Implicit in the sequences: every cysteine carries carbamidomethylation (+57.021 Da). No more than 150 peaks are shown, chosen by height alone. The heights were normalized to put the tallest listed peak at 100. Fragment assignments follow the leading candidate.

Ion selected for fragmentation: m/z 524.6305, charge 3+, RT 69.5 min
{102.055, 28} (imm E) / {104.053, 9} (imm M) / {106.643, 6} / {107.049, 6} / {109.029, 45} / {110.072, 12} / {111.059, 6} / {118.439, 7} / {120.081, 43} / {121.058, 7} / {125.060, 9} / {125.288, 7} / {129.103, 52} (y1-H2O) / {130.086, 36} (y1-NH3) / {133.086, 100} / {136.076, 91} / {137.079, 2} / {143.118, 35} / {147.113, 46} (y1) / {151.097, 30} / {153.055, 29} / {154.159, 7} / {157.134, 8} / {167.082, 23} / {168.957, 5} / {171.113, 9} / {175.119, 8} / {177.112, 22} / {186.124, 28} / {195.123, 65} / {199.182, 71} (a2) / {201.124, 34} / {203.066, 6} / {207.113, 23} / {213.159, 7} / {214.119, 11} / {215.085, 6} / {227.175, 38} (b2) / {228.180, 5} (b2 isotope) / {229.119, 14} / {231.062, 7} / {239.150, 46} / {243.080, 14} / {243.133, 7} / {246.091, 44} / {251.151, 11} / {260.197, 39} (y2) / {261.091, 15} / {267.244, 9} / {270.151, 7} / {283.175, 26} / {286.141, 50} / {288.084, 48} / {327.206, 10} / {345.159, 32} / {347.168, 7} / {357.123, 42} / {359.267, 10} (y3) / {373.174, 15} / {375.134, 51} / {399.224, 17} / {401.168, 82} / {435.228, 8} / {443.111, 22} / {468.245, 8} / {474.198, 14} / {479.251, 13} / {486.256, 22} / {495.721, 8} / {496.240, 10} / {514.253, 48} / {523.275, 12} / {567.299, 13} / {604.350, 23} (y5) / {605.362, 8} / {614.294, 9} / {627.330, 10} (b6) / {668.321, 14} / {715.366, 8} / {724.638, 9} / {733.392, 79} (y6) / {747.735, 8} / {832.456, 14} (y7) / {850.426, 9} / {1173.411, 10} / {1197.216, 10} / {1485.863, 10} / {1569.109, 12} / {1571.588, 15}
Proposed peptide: ILIDDGLVEMNVLK, almost certain, 99%
Mods: none
Molecular formula: C70H122N16O22S
Calculated monoisotopic mass: 1570.8640 Da
Precursor mass error: +3.6 ppm
Matched intensity: 23%
Source protein: Pyruvate kinase (pyk, A0AAE6M8U2)
Position in protein: 121-134
Precursor neutral mass: 1570.870 Da

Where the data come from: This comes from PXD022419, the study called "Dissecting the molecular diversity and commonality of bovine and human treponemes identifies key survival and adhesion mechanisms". Experimental condition: material: cell pellet. Protein digestion was performed with trypsin. MS/MS acquired on Q Exactive.